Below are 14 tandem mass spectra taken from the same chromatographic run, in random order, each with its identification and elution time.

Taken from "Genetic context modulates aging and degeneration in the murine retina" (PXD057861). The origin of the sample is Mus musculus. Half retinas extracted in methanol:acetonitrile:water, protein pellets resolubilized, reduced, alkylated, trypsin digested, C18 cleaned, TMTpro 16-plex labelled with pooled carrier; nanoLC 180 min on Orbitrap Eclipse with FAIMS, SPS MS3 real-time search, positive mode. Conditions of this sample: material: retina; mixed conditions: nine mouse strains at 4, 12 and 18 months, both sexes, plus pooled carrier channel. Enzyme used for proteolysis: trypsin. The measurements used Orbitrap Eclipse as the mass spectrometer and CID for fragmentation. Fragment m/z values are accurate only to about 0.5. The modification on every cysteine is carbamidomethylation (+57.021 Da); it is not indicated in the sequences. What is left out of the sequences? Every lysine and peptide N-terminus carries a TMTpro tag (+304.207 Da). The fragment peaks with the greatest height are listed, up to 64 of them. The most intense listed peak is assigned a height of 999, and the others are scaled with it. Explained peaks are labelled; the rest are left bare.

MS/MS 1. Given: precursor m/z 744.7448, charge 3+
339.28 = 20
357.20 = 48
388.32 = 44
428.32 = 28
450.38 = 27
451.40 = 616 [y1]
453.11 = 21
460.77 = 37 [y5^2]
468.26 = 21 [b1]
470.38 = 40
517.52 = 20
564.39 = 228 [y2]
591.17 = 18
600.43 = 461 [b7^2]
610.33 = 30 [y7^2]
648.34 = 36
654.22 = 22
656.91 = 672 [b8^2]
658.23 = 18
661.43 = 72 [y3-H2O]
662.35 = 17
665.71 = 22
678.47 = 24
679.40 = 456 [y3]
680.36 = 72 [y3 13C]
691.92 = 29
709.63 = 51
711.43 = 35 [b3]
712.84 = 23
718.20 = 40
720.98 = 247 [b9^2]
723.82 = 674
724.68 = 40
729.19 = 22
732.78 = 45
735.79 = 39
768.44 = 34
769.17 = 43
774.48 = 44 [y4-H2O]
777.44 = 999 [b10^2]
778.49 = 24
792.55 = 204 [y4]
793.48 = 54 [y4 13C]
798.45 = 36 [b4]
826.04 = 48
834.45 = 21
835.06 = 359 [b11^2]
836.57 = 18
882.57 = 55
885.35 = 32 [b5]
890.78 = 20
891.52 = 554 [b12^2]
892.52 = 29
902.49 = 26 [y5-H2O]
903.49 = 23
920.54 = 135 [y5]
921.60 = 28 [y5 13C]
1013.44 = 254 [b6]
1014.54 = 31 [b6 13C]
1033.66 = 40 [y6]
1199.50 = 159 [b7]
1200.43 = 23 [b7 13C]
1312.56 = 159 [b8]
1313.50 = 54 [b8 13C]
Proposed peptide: YQDSSQWLQIDLK, very high
Retention time: 109.4 min

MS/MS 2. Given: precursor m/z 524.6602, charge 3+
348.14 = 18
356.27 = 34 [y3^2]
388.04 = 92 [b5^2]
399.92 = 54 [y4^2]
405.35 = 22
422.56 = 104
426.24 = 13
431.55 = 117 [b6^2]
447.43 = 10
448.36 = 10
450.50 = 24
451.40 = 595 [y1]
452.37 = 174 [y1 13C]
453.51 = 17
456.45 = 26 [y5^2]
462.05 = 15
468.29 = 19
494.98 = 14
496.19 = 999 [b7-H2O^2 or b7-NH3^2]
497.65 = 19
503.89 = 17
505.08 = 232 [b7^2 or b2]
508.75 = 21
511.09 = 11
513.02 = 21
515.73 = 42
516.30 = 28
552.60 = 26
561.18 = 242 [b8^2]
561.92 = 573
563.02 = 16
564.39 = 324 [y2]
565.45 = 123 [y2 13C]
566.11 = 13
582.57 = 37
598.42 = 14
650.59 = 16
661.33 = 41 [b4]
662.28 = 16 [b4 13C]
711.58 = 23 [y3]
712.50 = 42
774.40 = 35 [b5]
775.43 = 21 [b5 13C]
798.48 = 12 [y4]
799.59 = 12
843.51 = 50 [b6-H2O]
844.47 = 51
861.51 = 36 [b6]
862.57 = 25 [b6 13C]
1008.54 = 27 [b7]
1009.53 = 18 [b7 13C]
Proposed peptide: AEGVLSFLK, very high
Retention time: 112.1 min

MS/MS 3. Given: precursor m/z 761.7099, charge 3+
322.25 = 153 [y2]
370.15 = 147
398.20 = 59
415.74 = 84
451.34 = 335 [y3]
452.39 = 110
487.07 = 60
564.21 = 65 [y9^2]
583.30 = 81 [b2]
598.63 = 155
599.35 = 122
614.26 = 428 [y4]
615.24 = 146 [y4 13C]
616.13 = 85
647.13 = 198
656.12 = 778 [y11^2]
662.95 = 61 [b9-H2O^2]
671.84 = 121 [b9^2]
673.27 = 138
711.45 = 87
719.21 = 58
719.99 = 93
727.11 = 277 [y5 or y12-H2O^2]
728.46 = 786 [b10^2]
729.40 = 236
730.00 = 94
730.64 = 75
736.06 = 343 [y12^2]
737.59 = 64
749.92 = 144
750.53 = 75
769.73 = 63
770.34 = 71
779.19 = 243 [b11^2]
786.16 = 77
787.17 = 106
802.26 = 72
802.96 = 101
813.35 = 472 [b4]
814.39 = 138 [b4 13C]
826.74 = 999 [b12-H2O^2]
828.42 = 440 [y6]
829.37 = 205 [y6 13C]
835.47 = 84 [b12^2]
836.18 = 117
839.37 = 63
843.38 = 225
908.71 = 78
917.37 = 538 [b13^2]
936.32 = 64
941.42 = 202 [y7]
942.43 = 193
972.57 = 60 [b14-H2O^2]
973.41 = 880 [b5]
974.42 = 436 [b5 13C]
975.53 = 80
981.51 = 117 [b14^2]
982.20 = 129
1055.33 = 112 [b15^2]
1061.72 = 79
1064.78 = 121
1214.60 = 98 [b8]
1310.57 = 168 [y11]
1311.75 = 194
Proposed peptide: FMTECPSGQLTLYEFR, very high
Retention time: 111.5 min

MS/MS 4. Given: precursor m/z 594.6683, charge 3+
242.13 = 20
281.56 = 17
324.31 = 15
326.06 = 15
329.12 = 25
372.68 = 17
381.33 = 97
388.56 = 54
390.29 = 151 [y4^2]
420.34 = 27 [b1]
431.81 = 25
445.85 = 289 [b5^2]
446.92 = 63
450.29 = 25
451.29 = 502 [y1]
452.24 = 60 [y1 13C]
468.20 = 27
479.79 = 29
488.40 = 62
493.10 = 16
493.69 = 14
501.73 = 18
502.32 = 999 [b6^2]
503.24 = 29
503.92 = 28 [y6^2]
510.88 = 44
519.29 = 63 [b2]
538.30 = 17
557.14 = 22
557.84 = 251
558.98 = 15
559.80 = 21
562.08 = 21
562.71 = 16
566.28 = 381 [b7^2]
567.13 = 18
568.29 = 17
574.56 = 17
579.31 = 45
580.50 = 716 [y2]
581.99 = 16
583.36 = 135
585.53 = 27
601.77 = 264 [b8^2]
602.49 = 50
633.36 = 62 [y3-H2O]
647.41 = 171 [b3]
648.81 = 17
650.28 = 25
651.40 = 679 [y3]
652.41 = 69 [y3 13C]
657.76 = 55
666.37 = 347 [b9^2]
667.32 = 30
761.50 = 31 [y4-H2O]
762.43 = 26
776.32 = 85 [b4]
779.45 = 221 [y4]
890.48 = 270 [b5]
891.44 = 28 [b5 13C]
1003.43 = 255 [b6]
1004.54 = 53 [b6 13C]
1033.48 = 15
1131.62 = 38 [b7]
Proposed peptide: DVQENLQAEK, very high
Retention time: 57.1 min

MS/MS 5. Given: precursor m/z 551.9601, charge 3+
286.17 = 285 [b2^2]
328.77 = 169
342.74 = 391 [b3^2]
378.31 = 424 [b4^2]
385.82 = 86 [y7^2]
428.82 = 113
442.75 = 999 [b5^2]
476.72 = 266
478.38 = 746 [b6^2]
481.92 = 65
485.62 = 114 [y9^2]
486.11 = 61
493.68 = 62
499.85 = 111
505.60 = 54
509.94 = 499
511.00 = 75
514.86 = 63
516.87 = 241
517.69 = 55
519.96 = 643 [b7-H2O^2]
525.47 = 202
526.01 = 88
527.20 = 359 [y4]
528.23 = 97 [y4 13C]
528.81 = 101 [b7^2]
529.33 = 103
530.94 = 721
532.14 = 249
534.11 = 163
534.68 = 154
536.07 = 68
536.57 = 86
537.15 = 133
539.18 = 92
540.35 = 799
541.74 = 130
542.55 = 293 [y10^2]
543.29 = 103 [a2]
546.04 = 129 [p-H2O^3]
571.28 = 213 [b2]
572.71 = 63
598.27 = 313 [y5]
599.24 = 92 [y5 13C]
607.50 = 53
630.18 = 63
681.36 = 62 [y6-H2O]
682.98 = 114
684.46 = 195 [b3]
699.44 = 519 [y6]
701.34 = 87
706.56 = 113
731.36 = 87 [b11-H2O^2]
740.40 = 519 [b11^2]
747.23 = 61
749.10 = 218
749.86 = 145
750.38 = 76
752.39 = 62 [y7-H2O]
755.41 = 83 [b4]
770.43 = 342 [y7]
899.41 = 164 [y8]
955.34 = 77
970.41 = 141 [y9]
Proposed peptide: HELAEATASQHR, very high
Retention time: 26.8 min

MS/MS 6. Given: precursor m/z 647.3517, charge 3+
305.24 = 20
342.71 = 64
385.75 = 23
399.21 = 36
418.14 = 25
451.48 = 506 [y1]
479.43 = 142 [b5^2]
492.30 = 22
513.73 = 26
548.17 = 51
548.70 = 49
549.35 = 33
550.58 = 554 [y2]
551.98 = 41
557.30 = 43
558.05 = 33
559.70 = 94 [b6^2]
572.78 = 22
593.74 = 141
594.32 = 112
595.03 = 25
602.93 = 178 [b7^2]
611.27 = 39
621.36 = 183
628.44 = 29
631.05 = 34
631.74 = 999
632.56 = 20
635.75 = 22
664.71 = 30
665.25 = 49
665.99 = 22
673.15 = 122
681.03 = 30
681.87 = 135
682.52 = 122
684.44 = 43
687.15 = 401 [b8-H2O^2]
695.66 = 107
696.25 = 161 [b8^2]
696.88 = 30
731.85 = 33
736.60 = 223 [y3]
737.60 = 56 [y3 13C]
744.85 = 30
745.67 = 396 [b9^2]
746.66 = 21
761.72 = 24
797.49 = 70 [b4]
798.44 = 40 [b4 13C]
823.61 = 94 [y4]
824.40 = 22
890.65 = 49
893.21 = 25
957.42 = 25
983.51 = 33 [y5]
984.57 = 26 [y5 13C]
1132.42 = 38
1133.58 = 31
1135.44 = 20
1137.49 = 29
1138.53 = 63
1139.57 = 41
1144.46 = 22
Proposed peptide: LHEICCSWVK, very high
Retention time: 72.1 min

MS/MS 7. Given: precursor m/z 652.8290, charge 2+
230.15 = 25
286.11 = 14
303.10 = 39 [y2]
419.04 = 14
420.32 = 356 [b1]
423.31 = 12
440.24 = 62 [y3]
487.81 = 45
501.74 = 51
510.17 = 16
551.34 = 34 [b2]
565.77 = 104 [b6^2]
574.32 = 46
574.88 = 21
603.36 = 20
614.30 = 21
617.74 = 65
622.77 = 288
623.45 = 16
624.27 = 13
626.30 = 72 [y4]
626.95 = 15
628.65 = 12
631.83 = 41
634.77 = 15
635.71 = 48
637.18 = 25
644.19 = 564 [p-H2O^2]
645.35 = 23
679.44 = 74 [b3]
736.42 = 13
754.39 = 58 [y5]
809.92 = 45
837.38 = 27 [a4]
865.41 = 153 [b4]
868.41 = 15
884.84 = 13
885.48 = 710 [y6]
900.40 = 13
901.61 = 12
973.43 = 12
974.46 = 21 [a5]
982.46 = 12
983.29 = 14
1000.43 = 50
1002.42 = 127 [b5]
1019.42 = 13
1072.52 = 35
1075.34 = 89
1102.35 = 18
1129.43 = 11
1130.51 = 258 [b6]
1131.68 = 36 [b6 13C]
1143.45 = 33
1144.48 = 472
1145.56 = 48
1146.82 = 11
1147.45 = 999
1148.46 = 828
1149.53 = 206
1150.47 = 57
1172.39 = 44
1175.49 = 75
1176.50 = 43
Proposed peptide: DMQWHQR, very high
Retention time: 35.7 min

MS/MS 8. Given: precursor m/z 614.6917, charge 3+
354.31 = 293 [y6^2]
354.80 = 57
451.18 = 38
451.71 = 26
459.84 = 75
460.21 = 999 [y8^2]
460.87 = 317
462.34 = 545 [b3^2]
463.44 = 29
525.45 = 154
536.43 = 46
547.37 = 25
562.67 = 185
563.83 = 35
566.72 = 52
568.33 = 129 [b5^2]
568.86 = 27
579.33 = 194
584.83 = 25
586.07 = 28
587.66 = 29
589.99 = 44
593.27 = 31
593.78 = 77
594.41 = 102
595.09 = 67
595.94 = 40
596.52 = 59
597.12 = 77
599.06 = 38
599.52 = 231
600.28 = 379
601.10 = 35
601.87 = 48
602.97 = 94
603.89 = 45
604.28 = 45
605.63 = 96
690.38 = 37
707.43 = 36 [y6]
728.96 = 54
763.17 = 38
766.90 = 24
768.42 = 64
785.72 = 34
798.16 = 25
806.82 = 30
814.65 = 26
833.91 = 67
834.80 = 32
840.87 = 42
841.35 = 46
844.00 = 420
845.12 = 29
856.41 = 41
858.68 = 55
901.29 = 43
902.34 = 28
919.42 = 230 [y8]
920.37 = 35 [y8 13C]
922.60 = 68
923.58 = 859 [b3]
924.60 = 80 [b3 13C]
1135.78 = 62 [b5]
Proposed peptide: KADPDAAHRPR, very high
Retention time: 24.3 min

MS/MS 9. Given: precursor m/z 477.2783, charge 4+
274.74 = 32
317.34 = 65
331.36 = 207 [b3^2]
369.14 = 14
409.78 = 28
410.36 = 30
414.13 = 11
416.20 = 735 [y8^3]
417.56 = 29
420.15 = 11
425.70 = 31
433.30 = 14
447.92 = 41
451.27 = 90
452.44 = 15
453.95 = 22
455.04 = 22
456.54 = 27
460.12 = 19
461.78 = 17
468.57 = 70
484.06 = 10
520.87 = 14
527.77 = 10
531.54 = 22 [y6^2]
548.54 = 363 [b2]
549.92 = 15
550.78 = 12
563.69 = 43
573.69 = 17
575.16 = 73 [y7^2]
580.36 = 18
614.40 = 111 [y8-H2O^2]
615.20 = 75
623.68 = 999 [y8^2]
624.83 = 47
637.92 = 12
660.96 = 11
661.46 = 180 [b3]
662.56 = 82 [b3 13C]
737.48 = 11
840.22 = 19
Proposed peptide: QDLPSLDEKPR, very high
Retention time: 61.5 min

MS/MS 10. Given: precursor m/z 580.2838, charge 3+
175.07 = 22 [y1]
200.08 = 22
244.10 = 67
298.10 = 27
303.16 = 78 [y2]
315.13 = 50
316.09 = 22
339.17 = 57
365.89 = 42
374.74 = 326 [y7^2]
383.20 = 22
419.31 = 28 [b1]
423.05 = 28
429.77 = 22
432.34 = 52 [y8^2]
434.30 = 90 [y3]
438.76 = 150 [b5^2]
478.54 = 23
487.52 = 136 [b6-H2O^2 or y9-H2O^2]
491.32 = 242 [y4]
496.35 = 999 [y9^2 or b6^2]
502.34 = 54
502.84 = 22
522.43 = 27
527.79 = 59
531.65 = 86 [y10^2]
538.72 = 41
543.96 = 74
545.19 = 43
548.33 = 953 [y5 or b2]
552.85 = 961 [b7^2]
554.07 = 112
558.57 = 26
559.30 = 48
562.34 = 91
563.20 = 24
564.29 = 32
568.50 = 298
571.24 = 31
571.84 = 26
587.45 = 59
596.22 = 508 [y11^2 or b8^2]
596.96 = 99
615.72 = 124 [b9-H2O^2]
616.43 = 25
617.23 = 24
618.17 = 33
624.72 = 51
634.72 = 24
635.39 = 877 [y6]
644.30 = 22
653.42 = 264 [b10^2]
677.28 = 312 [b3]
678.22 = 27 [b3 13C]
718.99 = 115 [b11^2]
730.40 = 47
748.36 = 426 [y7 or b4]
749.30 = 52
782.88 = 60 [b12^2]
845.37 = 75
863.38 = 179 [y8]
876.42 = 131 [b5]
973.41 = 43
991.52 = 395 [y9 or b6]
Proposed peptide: NEEAQDLSGGMQR, very high
Retention time: 45.3 min

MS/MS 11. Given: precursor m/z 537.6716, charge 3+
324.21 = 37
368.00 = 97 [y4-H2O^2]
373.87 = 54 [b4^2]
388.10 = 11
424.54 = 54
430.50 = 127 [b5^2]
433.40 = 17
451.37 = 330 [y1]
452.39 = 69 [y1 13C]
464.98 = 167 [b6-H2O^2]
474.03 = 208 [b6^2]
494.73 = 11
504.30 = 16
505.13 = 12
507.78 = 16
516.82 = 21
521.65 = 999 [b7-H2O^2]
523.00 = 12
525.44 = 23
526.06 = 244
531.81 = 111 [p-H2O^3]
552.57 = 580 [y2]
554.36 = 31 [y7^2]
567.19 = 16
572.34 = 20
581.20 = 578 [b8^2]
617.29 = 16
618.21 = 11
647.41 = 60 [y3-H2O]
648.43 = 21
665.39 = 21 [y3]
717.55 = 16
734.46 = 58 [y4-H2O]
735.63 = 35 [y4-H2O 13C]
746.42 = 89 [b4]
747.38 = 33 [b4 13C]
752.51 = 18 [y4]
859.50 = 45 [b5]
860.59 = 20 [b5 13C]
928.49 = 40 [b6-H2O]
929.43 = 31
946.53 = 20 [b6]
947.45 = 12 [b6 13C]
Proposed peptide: AQLELSLTK, very high
Retention time: 87.1 min

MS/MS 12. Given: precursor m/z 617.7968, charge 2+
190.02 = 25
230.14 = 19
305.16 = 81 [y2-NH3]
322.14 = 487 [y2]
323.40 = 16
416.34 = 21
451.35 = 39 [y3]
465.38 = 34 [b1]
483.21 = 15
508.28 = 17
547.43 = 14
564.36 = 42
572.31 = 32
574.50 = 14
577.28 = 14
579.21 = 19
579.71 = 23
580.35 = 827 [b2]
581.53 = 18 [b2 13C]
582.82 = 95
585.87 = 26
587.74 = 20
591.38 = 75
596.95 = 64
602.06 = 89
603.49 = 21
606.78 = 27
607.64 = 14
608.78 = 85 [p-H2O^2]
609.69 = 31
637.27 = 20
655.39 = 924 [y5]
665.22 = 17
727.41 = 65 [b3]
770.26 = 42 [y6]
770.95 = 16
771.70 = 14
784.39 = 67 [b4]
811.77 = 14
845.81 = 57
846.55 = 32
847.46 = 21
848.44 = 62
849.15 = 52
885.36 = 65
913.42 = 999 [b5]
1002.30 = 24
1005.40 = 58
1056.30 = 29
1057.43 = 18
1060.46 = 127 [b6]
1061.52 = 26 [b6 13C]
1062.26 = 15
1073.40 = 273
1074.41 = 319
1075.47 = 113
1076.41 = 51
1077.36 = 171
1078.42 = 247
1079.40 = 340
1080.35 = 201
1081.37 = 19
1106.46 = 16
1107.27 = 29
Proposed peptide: CDFGEFR, very high
Retention time: 62.3 min

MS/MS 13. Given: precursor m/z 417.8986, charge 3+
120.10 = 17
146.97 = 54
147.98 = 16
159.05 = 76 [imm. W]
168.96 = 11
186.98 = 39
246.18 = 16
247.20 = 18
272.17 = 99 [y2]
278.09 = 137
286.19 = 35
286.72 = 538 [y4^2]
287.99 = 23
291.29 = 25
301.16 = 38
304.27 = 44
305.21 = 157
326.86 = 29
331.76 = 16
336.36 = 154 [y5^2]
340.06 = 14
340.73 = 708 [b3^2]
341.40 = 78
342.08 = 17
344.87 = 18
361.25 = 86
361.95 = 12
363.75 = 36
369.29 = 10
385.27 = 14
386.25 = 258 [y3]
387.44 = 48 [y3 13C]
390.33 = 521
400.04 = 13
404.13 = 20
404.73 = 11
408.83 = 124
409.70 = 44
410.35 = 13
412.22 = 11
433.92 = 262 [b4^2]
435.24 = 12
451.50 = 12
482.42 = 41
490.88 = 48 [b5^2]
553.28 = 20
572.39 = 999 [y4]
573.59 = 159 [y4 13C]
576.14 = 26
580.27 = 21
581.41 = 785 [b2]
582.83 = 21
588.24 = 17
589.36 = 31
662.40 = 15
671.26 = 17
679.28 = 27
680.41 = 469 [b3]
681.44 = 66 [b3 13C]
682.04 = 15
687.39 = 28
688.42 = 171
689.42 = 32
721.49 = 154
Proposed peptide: EFVWNPR, very high
Retention time: 75.5 min

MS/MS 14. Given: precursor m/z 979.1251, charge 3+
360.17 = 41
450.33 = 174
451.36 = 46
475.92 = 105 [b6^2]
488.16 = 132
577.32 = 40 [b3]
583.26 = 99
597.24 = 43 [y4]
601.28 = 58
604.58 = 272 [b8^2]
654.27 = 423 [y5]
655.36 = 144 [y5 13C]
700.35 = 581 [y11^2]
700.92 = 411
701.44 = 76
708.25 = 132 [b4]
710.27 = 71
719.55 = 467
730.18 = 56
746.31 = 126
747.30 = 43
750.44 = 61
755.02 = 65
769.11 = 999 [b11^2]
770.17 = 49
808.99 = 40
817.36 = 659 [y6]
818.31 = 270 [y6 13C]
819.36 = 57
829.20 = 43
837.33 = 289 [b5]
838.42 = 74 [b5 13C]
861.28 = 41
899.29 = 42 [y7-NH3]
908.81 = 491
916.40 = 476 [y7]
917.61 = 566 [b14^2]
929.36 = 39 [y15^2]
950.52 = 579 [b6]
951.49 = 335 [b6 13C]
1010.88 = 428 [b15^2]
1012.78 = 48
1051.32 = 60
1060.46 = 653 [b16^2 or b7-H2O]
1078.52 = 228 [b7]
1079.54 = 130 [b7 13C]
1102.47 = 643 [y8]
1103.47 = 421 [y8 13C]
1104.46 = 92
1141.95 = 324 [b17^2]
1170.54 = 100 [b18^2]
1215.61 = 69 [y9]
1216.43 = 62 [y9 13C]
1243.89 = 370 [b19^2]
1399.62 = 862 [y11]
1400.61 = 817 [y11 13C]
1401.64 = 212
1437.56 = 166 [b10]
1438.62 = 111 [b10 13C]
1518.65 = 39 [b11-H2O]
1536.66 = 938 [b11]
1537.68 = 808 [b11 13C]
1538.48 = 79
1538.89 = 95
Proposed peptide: GNTMEIQEDDVPSLWVYGFCDR, very high
Retention time: 125.4 min